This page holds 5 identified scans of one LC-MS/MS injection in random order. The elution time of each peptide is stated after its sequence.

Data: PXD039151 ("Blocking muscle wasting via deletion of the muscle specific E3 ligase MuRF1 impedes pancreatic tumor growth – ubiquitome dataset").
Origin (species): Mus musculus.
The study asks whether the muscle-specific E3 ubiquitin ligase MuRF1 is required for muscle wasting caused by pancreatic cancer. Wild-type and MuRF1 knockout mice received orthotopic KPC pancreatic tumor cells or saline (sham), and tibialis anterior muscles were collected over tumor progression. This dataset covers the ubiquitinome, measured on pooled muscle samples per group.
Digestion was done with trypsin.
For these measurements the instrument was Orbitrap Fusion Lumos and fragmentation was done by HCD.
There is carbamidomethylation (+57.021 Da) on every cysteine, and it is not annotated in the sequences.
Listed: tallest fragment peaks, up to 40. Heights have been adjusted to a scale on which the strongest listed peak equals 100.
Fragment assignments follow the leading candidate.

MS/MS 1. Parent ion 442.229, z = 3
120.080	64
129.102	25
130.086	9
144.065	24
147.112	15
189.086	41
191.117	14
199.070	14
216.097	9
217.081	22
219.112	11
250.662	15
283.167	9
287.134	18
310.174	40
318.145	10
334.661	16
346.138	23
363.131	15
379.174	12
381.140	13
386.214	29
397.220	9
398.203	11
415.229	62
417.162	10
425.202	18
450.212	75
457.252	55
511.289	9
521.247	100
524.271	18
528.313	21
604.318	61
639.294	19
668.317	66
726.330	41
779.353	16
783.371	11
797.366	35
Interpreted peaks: y1-18 = 129.102 | y1-17 = 130.086 | y1 = 147.112 | SQA internal = 287.134 | y2 = 310.174 | b4-18 = 397.220 | b4-17 = 398.203 | b4 = 415.229 | SDVD internal = 417.162 | y3 = 425.202 | b5-17 = 511.289 | y4 = 524.271 | b5 = 528.313 | y5 = 639.294 | y6 = 726.330 | y7-18 = 779.353 | y7 = 797.366
ID: KSQAIASDVDYK
How sure: 0.99
Other possibilities: none in contention
Looks chimeric with: DTFAAM(+15.99)GR (2+), giving b2 = 217.081 | y3 = 379.174 | y4 = 450.212 | y5 = 521.247 | y6 = 668.317
tR = 26.2 min

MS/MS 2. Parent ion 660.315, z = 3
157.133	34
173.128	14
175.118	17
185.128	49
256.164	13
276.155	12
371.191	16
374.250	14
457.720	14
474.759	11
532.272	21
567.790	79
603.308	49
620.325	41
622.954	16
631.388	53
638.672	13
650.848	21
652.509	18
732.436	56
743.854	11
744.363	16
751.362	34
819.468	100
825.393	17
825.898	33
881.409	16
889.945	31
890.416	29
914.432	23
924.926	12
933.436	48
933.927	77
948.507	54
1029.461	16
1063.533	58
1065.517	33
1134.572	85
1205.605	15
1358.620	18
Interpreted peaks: a2 = 173.128 | y2 = 276.155 | y7(2+) = 457.720 | b5-18 = 603.308 | y5 = 620.325 | y12(2+) = 743.854 | y6 = 751.362 | y13(2+) = 825.393 | y13(2+) M+1 = 825.898 | y14-17(2+) = 881.409 | y7 = 914.432 | y15-17(2+) = 924.926 | y15(2+) = 933.436 | y8 = 1029.461 | b9 = 1065.517 | y11 = 1358.620
ID: LSEYKSELDYMSKEEK
How sure: 0.99
Other possibilities: none in contention
tR = 36.5 min

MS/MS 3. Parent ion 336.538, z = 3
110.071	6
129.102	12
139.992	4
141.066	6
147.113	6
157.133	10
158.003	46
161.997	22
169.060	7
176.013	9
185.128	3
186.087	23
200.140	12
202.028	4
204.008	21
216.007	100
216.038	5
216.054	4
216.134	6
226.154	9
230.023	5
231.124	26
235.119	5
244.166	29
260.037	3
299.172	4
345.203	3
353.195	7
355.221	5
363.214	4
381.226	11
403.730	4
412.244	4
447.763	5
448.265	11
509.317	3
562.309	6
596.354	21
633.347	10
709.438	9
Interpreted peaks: immonium H = 110.071 | y1-18 = 129.102 | y1 = 147.113 | a2 = 157.133 | b2 = 185.128 | y2-18 = 226.154 | y2 = 244.166 | b3 = 299.172 | SKH internal = 353.195 | y6(2+) = 355.221 | y3-18 = 363.214 | y3 = 381.226 | y7-17(2+) = 403.730 | y7(2+) = 412.244 | y8(2+) = 447.763 | y4 = 509.317 | y5 = 596.354 | y6 = 709.438
ID: LANLSKHPK
How sure: 0.99
Other possibilities: none in contention
tR = 14.7 min

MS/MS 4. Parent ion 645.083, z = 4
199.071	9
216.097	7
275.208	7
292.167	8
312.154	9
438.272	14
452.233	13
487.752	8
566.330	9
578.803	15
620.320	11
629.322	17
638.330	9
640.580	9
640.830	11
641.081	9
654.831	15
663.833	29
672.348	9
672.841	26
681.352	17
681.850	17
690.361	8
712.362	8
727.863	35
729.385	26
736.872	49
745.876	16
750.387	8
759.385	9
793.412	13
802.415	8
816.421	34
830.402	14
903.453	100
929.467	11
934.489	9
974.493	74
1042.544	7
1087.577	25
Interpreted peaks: b2-18 = 199.071 | NT internal = 216.097 | y2 = 275.208 | YK internal = 292.167 | b3-18 = 312.154 | y3 = 438.272 | y7(2+) = 452.233 | y8(2+) = 487.752 | y4 = 566.330 | b10-18(2+) = 578.803 | b11-18(2+) = 629.322 | b11(2+) = 638.330 | prec-18(4+) = 640.580 | prec-17(4+) = 640.830 | prec-17(4+) M+1 = 641.081 | b12-18(2+) = 672.841 | b12(2+) = 681.850 | y18(3+) = 712.362 | y5 = 729.385 | b13-18(2+) = 736.872 | b13(2+) = 745.876 | y13-18(2+) = 750.387 | y13(2+) = 759.385 | b14-18(2+) = 793.412 | b14(2+) = 802.415 | y6 = 816.421 | b7-18 = 830.402 | y7 = 903.453 | b8-18 = 929.467 | y8 = 974.493 | b9-18 = 1042.544 | y9 = 1087.577
ID: ESLIMHHVLNTSQLASSYQYKK
How sure: 0.99
Other possibilities: none in contention
tR = 46.6 min

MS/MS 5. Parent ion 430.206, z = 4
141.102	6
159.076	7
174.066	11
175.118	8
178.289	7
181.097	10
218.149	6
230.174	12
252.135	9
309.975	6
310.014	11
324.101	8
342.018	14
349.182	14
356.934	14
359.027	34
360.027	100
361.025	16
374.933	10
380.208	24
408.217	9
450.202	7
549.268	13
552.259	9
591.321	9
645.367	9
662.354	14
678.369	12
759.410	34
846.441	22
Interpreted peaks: y1 = 175.118 | y3 = 349.182 | y6(2+) = 380.208 | b4 = 450.202 | b5 = 549.268 | y4 = 591.321 | y5 = 662.354 | y6 = 759.410 | y7 = 846.441
ID: KSM(+15.99)SVYCSPAK(+114.04)SSR
How sure: 0.99
Other possibilities: none in contention
tR = 17.8 min